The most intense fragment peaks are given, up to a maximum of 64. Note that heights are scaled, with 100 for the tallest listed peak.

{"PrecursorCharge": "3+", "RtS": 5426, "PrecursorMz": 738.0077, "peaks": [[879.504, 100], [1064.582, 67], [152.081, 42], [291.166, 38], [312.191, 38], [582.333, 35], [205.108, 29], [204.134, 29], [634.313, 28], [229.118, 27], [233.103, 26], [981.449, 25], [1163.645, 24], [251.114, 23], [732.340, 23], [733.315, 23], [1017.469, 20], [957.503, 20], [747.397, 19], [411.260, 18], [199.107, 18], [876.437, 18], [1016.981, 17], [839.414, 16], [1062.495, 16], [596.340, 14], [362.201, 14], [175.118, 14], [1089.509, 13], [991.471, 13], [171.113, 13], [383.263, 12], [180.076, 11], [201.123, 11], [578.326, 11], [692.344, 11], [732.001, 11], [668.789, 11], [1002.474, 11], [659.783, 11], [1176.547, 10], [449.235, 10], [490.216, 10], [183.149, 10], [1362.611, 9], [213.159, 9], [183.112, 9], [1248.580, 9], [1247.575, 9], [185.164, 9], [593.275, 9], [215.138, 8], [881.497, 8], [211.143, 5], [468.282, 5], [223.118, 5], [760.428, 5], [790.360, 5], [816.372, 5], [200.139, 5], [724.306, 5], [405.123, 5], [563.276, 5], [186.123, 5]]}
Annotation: 204.134 -> y2, 291.166 -> y3, 362.201 -> y4, 449.235 -> y5, 563.276 -> y6, 634.313 -> y7, 747.397 -> y8, 876.437 -> y9, 991.471 -> y10, 1062.495 -> y11, 981.449 -> y18(2+), 1016.981 -> y19(2+), 180.076 -> b1, 251.114 -> b2, 668.789 -> b11(2+), 733.315 -> b12(2+), 186.123 -> y2-H2O, 233.103 -> b2-H2O, 659.783 -> b11-H2O(2+), 724.306 -> b12-H2O(2+), 816.372 -> b14-H2O(2+), 152.081 -> a1, 223.118 -> a2, 732.001 -> prec-H2O(3+), 732.340 -> prec-NH3(3+)
Assignment: (+42.01)-HAEQERDELADEIANSASGK
Conf.: 85%
Close rivals: another sequence or form (confidence 15%)
Modifications: acetylation on the N-terminus
Formula: C89H142N28O38
Theoretical neutral mass: 2211.0040 Da
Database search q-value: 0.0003
Source protein: Myosin-10 (Myh10, Q61879)
Location: 1705-1724
Species: Mus musculus
Measured neutral mass: 2211.001 Da

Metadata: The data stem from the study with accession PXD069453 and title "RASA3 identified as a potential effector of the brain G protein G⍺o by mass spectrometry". Sample: Mus musculus. The sample: material: whole brain lysate immunoprecipitate; treatment: anti-Gαo IP, GDP; dose: 100 µM nucleotide; extract: gel plug in-gel tryptic digest. The proteins underwent trypsin digestion. Instrument for these spectra: Q Exactive Plus.